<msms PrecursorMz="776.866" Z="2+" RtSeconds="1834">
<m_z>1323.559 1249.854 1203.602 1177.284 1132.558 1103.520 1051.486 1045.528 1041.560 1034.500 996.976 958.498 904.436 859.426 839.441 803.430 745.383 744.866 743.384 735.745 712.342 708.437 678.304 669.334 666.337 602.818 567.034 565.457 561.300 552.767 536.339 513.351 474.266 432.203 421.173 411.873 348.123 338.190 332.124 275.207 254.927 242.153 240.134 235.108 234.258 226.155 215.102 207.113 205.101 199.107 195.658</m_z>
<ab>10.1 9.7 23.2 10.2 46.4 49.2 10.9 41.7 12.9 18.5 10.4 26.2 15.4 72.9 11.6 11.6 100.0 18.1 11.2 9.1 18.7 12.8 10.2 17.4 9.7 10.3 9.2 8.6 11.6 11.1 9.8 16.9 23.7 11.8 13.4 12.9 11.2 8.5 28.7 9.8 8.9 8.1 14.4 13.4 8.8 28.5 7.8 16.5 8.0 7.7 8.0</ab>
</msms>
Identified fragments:
474.266,y4
561.300,y5 +S
745.383,y7 +PS
859.426,y8 +N
958.498,y9 +V
1045.528,y10 +S
1132.558,y11 +S
1203.602,y12 +A
421.173,b4
332.124,b3-H2O
199.107,PT internal
207.113,SF-CO internal
235.108,SF internal
Candidate sequences: {"DSFASSVNPSSPTTR": 0.99}
Modifications: none; Molecular formula: C64H101N19O26; Explained intensity: 46%; Protein: mRNA-capping enzyme subunit alpha (CTHT_0023020, G0S4P1); Taxon: Chaetomium thermophilum; Order not shown by the fragments: D1-F3, P9-S10, P12-R15

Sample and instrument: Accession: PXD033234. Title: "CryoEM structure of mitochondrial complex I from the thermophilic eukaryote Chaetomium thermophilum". The sample is from Thermochaetoides thermophila. The sample: material: purified mitochondrial complex I. Proteolytic enzyme: trypsin. Run on Orbitrap Fusion Lumos, fragmented with HCD.